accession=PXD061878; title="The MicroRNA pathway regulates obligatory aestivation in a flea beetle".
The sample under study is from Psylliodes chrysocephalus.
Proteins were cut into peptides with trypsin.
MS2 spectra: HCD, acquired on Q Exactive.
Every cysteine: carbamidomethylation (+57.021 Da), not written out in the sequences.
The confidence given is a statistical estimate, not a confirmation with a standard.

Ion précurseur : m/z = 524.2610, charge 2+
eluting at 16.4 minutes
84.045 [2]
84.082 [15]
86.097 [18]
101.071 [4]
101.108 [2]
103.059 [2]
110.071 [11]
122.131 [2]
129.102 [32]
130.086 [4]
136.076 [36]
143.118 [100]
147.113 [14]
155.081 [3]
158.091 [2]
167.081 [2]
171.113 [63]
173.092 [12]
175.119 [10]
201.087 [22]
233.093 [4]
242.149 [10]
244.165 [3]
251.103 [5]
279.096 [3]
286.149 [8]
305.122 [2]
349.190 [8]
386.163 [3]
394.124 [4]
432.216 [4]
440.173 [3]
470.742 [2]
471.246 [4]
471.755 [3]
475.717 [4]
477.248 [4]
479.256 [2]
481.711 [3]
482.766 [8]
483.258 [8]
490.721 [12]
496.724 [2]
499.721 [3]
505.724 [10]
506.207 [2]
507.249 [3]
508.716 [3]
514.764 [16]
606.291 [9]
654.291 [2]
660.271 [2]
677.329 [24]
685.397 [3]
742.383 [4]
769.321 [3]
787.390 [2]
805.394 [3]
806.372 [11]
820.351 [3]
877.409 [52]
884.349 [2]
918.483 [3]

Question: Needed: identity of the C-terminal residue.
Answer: Lysine [K].

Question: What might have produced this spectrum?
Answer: AVAEAEQMAK, very strong, 99%

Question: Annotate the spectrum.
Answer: 84.045 = Imm-E-H2O; 84.082 = Imm-K-NH3; 101.071 = Imm-Q; 101.108 = Imm-K; 129.102 = y1-H2O; 130.086 = y1-NH3; 143.118 = a2; 147.113 = y1; 171.113 = b2; 173.092 = AE-CO internal; 201.087 = AE internal; 242.149 = b3; 349.190 = y3; 477.248 = y4; 606.291 = y5; 677.329 = y6; 806.372 = y7; 877.409 = y8